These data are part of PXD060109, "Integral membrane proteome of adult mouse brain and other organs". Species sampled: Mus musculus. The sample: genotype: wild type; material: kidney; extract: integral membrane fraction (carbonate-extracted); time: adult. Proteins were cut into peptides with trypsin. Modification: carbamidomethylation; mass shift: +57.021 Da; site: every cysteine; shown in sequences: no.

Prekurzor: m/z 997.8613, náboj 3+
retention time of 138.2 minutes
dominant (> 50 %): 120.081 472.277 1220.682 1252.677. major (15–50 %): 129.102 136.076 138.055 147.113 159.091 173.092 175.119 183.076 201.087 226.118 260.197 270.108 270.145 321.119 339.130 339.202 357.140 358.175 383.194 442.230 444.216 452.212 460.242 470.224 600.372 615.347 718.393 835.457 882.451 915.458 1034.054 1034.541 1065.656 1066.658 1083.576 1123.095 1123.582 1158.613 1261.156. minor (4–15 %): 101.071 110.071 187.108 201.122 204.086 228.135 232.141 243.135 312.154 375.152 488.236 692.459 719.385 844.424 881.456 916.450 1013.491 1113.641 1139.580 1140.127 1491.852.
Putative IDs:
* EASSLPQLVEM(ox)IADHQIETGLLKPDLK (probable, 90%)
PTMs: oxidation on M11 | Backbone bonds with an ion: 10 of 26 | Protein: Electrogenic sodium bicarbonate cotransporter 1 (Slc4a4, O88343) | Residues: 175-201 | Protein's organism: Mus musculus | Order not fixed by the main ion series: E1-A2, P6-Q7, V9-D14, H15-L22, P24-D25
Interpreted peaks: 101.071 -> imm. Q | 110.071 -> imm. H | 129.102 -> y1-H2O+ | 147.113 -> y1+ | 173.092 -> a2+ | 183.076 -> b2-H2O+ | 201.087 -> b2+ | 260.197 -> y2+ | 270.108 -> b3-H2O+ | 339.202 -> LPQ internal | 357.140 -> b4-H2O+ | 375.152 -> b4+ | 460.242 -> a5+ | 470.224 -> b5-H2O+ | 472.277 -> y4+ | 488.236 -> b5+ | 600.372 -> y5+ | 1083.576 -> y19++ | 1140.127 -> y20++ | 1220.682 -> y22-CH4SO++ | 1252.677 -> y22++ | 1491.852 -> y13+